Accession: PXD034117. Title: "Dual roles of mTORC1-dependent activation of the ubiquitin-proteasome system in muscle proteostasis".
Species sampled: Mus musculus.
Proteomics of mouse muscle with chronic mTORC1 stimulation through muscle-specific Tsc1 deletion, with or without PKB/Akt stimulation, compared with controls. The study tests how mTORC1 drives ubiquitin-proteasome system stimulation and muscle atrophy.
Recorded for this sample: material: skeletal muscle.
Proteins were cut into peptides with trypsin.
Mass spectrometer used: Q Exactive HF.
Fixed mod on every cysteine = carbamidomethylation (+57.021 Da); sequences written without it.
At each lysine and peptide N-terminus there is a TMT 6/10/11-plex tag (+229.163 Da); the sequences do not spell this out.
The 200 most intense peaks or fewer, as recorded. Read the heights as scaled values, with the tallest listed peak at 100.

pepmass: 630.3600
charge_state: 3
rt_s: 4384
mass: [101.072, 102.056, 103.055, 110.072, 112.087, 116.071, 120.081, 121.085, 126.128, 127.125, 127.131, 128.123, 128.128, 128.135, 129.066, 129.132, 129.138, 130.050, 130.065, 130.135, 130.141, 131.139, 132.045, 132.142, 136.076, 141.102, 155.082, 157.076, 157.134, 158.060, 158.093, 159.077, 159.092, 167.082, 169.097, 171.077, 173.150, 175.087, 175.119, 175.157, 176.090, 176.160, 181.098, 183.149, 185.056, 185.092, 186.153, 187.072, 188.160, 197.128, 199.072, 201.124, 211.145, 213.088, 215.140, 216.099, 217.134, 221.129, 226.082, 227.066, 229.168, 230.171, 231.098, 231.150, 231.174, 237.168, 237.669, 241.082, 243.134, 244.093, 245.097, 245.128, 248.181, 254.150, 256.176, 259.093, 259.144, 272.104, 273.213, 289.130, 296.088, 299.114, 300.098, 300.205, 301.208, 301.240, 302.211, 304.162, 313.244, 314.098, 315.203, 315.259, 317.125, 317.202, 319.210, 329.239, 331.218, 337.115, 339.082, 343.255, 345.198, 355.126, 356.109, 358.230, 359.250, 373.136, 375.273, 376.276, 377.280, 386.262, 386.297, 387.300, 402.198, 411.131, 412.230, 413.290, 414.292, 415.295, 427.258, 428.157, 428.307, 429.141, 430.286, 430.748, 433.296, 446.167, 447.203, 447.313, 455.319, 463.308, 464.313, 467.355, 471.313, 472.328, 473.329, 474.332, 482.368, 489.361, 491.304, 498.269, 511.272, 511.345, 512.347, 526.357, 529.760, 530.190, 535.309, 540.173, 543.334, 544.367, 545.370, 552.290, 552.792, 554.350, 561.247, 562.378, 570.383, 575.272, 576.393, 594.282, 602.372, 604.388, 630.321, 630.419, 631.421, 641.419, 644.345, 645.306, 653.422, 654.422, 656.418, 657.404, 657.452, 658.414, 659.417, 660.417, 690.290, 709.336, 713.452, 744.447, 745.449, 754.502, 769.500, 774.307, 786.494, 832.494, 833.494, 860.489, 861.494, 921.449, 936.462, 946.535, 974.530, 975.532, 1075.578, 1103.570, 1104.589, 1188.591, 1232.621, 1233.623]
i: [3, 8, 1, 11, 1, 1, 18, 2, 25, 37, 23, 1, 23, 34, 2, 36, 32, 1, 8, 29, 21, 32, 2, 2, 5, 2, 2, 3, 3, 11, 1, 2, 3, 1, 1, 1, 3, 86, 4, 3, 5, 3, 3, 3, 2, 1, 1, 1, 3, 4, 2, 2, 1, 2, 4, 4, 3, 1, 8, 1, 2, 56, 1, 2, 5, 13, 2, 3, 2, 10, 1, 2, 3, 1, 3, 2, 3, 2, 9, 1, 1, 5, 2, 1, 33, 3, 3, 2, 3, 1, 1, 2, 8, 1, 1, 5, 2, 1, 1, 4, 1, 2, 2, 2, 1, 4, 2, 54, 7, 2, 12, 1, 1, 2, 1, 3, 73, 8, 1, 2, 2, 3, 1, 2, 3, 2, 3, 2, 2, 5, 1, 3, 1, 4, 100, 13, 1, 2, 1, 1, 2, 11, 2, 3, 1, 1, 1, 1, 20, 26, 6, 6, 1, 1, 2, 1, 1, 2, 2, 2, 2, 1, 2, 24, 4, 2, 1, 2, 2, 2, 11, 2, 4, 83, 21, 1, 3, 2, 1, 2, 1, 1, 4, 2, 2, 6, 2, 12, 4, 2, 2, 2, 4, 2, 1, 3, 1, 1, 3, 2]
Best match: ALPFW(+15.99)NEEIAPK
How sure: 90%
Mods: oxidation on W5; Formula: C84[13C]8H139N17[15N]2O23; Theoretical neutral mass: 1888.0500 Da; Precursor mass error: +4.3 ppm; From protein: Phosphoglycerate mutase 2 (Pgam2, O70250); Location: 163-174
Explained peaks: 102.056 imm. E, 120.081 imm. F, 121.085 imm. F 13C, 126.128 reporter ion, 127.125 reporter ion, 127.131 reporter ion, 128.123 reporter ion, 128.128 reporter ion, 128.135 reporter ion, 129.132 reporter ion, 129.138 reporter ion, 130.135 reporter ion, 130.141 reporter ion, 131.139 reporter ion, 132.142 reporter ion 13C, 141.102 int AP-CO, 159.092 imm. W, 169.097 int AP, 183.149 int LP-CO, 211.145 int LP, 215.140 int EI-CO, 216.099 int NE-CO, 217.134 int PF-CO, 226.082 int NE-H2O, 230.171 cleaved tag, 231.098 int EE-CO, 231.174 cleaved tag 13C, 237.168 y2(2+), 237.669 y2(2+) 13C, 241.082 int EE-H2O, 243.134 int EI, 244.093 int NE, 245.097 int NE 13C, 245.128 int PF, 259.093 int EE, 273.213 a1, 289.130 int W(+15.99)N-CO, 301.208 b1, 302.211 b1 13C, 317.125 int W(+15.99)N, 355.126 int NEE-H2O, 359.250 y1-NH3, 373.136 int NEE, 376.276 y1, 377.280 y1 13C, 386.297 a2, 387.300 a2 13C, 414.292 b2, 415.295 b2 13C, 428.157 int W(+15.99)NE-H2O, 446.167 int W(+15.99)NE, 447.203 int PFW(+15.99), 455.319 y2-H2O, 473.329 y2, 474.332 y2 13C, 511.345 b3, 512.347 b3 13C, 526.357 y3-H2O, 544.367 y3, 545.370 y3 13C, 561.247 int PFW(+15.99)N, 630.419 a4, 631.421 a4 13C, 657.452 y4, 658.414 b4, 659.417 b4 13C, 660.417 b4 13C2, 690.290 int PFW(+15.99)NE, 786.494 y5, 832.494 a5, 833.494 a5 13C, 860.489 b5, 861.494 b5 13C, 946.535 a6, 974.530 b6, 975.532 b6 13C, 1075.578 a7, 1103.570 b7, 1232.621 b8, 1233.623 b8 13C